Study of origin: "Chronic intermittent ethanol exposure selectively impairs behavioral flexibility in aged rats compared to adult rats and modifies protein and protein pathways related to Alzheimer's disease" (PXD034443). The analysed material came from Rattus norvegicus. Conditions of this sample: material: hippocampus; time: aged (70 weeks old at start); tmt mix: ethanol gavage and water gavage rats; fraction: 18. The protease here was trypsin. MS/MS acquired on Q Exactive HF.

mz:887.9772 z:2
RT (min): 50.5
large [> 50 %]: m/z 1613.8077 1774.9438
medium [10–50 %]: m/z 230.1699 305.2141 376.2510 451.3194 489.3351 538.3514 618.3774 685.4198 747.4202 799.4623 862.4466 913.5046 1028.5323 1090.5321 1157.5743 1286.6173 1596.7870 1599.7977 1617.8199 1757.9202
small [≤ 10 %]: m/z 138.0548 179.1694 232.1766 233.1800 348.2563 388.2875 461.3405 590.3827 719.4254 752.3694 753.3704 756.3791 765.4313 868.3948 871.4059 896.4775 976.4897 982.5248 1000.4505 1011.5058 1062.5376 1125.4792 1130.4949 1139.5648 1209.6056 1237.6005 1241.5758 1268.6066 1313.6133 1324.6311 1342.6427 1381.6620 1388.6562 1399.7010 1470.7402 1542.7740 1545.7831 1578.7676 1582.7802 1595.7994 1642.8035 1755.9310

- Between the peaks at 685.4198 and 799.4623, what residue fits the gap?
  The residue matching the gap of 114.0425 is asparagine (N), residue mass 114.0429.

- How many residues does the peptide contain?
  The peptide has 10 residues.

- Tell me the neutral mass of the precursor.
  1773.940 Da [(m/z − 1.00728) × 2].

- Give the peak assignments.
  451.3194 is y1, 538.3514 is y2, 685.4198 is y3, 799.4623 is y4, 913.5046 is y5, 1028.5323 is y6, 1157.5743 is y7, 1286.6173 is y8, 1399.7010 is y9, 376.2510 is b1, 489.3351 is b2, 618.3774 is b3, 747.4202 is b4, 862.4466 is b5, 976.4897 is b6, 1090.5321 is b7, 1237.6005 is b8, 1324.6311 is b9, 896.4775 is y5-NH3, 1011.5058 is y6-NH3, 1139.5648 is y7-H2O, 1268.6066 is y8-H2O, 348.2563 is a1, 461.3405 is a2, 590.3827 is a3, 719.4254 is a4, 1062.5376 is a7, 1209.6056 is a8, 1774.9438 is p, 305.2141 is tag ion

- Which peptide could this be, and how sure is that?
  (+304.21)-AIEEN(+0.98)NNFSK(+304.21) (0.95)

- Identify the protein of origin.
  Stathmin (Stmn1, P13668), residues 86 to 95; the same sequence is also encoded elsewhere (other genes: 3).

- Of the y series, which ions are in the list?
  y1, y2, y3, y4, y5, y6, y7, y8 and y9.